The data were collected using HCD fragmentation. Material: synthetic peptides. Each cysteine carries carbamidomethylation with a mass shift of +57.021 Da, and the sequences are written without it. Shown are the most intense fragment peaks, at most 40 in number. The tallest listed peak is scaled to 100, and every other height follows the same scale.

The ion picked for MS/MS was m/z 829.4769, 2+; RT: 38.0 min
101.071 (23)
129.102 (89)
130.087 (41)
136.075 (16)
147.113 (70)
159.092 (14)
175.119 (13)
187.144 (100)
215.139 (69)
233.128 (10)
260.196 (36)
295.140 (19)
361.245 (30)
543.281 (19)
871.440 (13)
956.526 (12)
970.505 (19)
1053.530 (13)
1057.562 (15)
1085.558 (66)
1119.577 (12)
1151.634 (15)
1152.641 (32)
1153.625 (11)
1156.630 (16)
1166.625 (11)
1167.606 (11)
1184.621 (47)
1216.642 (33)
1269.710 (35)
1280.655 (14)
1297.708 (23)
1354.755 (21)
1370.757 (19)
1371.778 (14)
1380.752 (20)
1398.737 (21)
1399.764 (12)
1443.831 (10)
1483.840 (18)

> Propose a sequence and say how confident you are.
TLLNQTREEVLTLK (prob. 98%)

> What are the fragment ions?
immonium Q 101.071; y1-18 129.102; y1-17 130.087; y1 147.113; a2 187.144; b2 215.139; y2 260.196; y3 361.245; b9(2+) 543.281; b8 956.526; a9 1057.562; b9 1085.558; a10 1156.630; b10-18 1166.625; b10-17 1167.606; b10 1184.621; a11 1269.710; b11 1297.708; a12 1370.757; b12-18 1380.752; b12 1398.737; y12 1443.831

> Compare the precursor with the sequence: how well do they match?
With a calculated m/z of 829.4778, the error comes to -1.1 ppm.

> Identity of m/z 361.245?
The ion y3 gives the peak at m/z 361.245; it corresponds to the last 3 residues (TLK), charge 1+.

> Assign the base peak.
m/z: 187.144 | Ion: a2 | Description: the first 2 residues (TL), charge 1+, minus CO